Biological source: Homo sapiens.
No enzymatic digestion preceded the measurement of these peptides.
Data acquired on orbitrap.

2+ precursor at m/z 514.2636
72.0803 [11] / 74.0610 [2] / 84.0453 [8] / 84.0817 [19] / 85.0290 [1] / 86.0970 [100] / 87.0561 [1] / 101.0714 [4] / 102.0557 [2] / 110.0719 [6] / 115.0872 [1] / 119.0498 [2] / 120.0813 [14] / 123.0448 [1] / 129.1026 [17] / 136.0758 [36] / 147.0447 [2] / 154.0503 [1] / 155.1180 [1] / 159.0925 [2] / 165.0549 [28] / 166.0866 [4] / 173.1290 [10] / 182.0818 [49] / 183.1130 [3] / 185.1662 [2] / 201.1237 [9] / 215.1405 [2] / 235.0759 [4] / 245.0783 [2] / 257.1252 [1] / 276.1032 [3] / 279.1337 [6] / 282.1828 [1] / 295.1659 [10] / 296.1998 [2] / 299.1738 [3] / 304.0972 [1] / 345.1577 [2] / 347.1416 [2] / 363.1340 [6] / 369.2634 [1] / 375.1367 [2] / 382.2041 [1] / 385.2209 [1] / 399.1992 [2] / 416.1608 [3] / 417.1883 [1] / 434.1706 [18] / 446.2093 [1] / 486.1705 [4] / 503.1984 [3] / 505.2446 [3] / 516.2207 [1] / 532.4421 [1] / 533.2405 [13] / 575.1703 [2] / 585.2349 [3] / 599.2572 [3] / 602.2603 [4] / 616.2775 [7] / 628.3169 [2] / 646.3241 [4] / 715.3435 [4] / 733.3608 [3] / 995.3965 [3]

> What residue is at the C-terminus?
Tyrosine, symbol Y.

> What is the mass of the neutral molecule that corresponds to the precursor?
Take the m/z, subtract 1.00728, multiply what remains by 2, and you get 1026.513 Da.

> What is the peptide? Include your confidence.
SM(ox)QAVLSLY
Confidence: 0.99

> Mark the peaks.
182.08 y1, 295.17 y2, 235.08 b2, 363.13 b3, 434.17 b4, 533.24 b5, 646.32 b6, 733.36 b7, 416.16 b4-H2O, 628.32 b6-H2O, 715.34 b7-H2O, 505.24 a5, 173.13 internal LS-CO, 183.11 internal LS-H2O, 201.12 internal LS, 276.10 internal M(ox)Q, 299.17 internal QAV, 347.14 internal M(ox)QA, 446.21 internal M(ox)QAV, 72.08 imm. V, 84.05 imm. Q-NH3, 86.10 imm. L/I, 101.07 imm. Q, 136.08 imm. Y